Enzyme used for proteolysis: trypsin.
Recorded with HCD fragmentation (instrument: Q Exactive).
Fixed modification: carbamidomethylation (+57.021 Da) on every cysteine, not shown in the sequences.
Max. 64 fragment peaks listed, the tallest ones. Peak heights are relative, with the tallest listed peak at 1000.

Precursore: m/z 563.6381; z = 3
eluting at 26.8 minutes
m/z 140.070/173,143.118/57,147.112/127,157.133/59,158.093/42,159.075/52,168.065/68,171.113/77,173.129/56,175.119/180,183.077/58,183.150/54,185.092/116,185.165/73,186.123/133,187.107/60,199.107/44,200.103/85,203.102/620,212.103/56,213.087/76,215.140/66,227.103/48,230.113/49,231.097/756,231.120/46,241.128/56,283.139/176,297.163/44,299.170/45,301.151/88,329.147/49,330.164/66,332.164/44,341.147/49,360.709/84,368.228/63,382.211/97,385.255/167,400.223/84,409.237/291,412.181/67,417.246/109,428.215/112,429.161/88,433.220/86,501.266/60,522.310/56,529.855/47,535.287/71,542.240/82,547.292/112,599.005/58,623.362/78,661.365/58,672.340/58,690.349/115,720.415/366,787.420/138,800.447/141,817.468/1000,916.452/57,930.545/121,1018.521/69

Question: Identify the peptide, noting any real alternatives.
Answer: {"TEVAQTELPPTHPIR": "99%"}

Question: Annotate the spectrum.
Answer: 143.12 VA-CO internal; 158.09 y1-NH3; 171.11 VA internal; 175.12 y1; 199.11 PT internal; 200.10 AQ internal; 203.10 a2; 212.10 QT-H2O internal; 213.09 b2-H2O; 230.11 QT internal; 231.10 b2; 283.14 AQT-H2O internal; 299.17 VAQ internal; 301.15 AQT internal; 330.16 b3; 360.71 y6^2; 368.23 y3-NH3; 385.26 y3; 409.24 y7^2; 428.22 EVAQ internal; 433.22 PPTH internal; 522.31 y4; 623.36 y5; 720.42 y6; 800.45 y7-NH3; 817.47 y7; 930.55 y8

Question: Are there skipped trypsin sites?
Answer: No, none.

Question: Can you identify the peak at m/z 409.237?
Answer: m/z 409.237 is due to y7^2, that is, the last 7 residues (PPTHPIR), charge 2+.